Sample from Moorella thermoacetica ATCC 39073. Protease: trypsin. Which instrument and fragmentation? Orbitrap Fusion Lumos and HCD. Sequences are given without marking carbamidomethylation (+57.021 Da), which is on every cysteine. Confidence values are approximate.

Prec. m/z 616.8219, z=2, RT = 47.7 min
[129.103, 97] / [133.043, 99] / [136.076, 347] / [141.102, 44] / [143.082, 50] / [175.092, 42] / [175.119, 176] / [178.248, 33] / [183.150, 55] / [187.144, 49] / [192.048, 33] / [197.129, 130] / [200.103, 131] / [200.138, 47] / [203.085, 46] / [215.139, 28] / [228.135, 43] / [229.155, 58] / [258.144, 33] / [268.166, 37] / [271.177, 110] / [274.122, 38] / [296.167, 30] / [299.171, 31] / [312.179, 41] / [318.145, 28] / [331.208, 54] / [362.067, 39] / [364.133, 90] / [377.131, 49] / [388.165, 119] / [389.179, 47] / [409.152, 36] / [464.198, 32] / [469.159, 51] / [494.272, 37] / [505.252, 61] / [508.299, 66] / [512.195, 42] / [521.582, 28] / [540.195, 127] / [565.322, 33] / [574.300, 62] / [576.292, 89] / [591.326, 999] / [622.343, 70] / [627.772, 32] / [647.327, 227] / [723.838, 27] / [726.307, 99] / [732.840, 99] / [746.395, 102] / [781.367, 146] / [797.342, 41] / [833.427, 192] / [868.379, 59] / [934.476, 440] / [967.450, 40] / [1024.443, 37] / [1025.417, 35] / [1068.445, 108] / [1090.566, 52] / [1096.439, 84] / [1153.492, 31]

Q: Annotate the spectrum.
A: 175.12 is y1 | 505.25 is y4 | 576.29 is y5 | 647.33 is y6 | 746.40 is y7 | 833.43 is y8 | 934.48 is y9 | 1090.57 is y11 | 143.08 is b2 | 200.10 is b3 | 299.17 is b4 | 271.18 is a4 | 228.14 is int. AGV | 258.14 is int. GVT

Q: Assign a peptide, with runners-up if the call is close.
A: AAGVTSVAAGWSR
Assignment confidence: 99%
Next best: none

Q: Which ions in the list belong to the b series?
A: b2, b3 and b4.